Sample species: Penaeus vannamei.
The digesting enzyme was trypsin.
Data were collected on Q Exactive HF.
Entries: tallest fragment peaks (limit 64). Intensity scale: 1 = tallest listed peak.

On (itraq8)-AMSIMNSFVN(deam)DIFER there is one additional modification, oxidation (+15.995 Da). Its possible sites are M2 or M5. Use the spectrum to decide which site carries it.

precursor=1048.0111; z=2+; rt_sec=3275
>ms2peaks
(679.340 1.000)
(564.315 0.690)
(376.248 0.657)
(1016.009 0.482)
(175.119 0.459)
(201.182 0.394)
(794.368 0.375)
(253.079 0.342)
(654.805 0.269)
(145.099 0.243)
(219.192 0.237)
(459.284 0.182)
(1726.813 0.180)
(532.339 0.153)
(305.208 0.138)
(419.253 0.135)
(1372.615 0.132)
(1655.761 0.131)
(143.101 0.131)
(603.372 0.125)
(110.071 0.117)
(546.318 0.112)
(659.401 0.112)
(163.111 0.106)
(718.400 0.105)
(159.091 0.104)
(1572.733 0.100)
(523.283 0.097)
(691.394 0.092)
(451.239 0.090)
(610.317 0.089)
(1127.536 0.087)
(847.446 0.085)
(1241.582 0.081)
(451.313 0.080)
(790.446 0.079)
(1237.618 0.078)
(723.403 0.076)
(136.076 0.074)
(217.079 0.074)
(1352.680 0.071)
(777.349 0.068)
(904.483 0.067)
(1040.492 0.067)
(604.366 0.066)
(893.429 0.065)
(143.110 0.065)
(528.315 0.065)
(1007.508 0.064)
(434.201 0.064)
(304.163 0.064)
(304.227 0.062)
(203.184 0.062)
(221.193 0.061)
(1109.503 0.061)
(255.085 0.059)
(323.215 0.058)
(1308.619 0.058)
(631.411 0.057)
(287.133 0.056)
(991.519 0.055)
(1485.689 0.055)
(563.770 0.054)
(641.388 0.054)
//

For b2 at 523.283, y11 at 1372.615 and y13 at 1572.733, M2 gives a match and placement on M5 gives none. site: M2 | peptide: (itraq8)-AM(ox)SIMNSFVN(deam)DIFER.

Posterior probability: 0.99
Peak identities: [(175.119, "y1"), (287.133, "y2-NH3"), (304.163, "y2"), (376.248, "b1"), (434.201, "y3-NH3"), (459.284, "b2-CH4SO"), (523.283, "b2"), (546.318, "b3-CH4SO"), (564.315, "y4"), (610.317, "b3"), (659.401, "b4-CH4SO"), (679.340, "y5"), (723.403, "b4"), (777.349, "y6-NH3"), (790.446, "b5-CH4SO"), (794.368, "y6"), (893.429, "y7"), (904.483, "b6-CH4SO"), (991.519, "b7-CH4SO"), (1016.009, "precursor-CH4SO(2+)"), (1040.492, "y8"), (1127.536, "y9"), (1241.582, "y10"), (1352.680, "b10-CH4SO"), (1372.615, "y11"), (1485.689, "y12"), (1572.733, "y13"), (1655.761, "y14-CH4SO")]